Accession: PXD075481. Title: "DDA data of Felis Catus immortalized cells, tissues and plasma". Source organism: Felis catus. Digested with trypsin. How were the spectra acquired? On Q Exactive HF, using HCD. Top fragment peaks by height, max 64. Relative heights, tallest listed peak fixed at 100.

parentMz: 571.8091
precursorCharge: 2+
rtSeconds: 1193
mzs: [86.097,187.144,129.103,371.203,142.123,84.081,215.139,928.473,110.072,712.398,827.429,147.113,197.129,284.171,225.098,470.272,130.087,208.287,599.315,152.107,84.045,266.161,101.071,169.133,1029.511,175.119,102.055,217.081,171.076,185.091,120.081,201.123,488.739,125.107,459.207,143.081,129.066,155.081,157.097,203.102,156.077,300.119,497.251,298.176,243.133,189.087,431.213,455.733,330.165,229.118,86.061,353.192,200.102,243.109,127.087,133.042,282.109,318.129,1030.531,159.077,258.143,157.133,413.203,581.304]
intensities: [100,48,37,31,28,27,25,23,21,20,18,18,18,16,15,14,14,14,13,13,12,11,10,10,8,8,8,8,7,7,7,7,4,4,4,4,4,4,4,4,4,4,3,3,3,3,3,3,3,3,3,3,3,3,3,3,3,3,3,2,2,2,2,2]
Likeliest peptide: LTTDLEVSHK (99%)
Modifications: none; Elemental formula: C49H83N13O18; Monoisotopic mass: 1141.5979 Da; Error: +5.0 ppm; Protein match: Reticulon (RTN4, A0ABI7VS56); Taxon: Felis catus; Precursor neutral mass: 1141.604 Da; Order not shown by the fragments: none
Annotated peaks: Imm-E-H2O 84.045, Imm-K-NH3 84.081, Imm-L/I 86.097, Imm-E 102.055, Imm-H 110.072, y1-H2O 129.103, y1-NH3 130.087, y1 147.113, internal TT-H2O 185.091, a2 187.144, internal TD-CO 189.087, b2-H2O 197.129, internal DL-CO 201.123, internal TT 203.102, b2 215.139, internal TD 217.081, internal SH 225.098, internal DL 229.118, internal LE 243.133, y2-H2O 266.161, y2 284.171, b3-H2O 298.176, internal TTD-H2O 300.119, internal TTD 318.129, internal TDL 330.165, y3-H2O 353.192, y3 371.203, b4-H2O 413.203, b4 431.213, y8-H2O 2+ 455.733, internal TDLE 459.207, y4 470.272, y5-H2O 581.304, y5 599.315, y6 712.398, y7 827.429, y8 928.473, y9 1029.511